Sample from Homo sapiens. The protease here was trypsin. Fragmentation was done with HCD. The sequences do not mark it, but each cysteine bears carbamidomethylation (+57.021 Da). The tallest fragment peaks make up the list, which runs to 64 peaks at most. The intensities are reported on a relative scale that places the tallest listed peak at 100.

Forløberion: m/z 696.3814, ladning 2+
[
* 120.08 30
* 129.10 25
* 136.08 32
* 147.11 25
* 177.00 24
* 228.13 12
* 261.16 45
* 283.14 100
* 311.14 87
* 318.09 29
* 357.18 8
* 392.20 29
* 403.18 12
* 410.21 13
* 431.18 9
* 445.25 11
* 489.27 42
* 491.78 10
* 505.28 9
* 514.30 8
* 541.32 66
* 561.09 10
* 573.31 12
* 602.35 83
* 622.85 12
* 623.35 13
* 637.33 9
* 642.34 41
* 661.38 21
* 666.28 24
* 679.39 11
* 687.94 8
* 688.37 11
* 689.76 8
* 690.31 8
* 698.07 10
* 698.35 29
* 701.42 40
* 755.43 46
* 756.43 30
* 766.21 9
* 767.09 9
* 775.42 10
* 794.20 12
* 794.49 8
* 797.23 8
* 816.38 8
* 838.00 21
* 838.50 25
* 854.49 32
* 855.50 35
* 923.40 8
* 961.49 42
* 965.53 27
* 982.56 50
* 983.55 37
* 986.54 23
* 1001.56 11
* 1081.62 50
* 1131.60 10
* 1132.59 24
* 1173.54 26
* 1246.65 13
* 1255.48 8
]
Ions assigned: [(120.08, "imm F"), (129.10, "y1-H2O"), (136.08, "imm Y"), (147.11, "y1"), (228.13, "internal-VQ"), (261.16, "y2"), (283.14, "a2"), (311.14, "b2"), (392.20, "y3"), (410.21, "b3"), (491.78, "y8++"), (505.28, "y4"), (541.32, "y9++"), (622.85, "y10++"), (623.35, "y10++ iso1"), (637.33, "b5"), (642.34, "y5"), (755.43, "y6"), (854.49, "y7"), (855.50, "y7 iso1"), (965.53, "y8-NH3"), (982.56, "y8"), (983.55, "b8-NH3"), (1081.62, "y9"), (1131.60, "b9")]
Putative peptide: FYVQVLHLMNK [0.99]
PTMs: none; Monoisotopic mass: 1390.7431 Da; Precursor error: +3.7 ppm; Protein: RNA-binding region-containing protein 3 (RNPC3, Q96LT9); Protein's organism: Homo sapiens; Order not shown by the fragments: none